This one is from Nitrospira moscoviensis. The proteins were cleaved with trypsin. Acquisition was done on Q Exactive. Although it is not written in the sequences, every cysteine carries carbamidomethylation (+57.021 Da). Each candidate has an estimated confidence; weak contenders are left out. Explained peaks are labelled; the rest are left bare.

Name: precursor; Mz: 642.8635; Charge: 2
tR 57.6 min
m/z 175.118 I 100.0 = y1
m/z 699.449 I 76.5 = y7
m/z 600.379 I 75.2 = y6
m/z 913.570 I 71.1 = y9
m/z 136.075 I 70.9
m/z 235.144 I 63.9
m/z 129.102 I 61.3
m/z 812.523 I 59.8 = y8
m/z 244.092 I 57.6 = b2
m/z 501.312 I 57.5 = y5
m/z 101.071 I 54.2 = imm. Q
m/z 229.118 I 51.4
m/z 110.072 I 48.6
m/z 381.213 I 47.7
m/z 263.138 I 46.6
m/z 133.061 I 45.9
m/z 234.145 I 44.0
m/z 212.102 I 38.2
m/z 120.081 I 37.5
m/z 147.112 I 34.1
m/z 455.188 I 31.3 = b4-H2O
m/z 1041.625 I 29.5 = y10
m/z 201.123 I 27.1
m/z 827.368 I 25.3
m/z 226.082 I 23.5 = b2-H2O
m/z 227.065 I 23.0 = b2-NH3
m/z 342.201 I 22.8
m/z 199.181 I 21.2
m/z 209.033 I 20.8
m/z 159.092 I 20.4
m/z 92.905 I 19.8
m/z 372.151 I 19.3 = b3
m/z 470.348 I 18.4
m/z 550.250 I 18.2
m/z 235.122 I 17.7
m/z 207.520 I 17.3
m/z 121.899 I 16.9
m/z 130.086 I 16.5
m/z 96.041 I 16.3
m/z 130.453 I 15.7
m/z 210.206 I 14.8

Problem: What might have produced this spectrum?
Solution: DQQTLVVGGLVR
Match confidence: 99%
Could also be: none in contention

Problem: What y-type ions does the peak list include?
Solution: y1, y5, y6, y7, y8, y9 and y10.

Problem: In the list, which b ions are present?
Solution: b2 and b3.

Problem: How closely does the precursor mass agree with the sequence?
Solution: The error is -5.7 ppm, given a calculated m/z of 642.8672.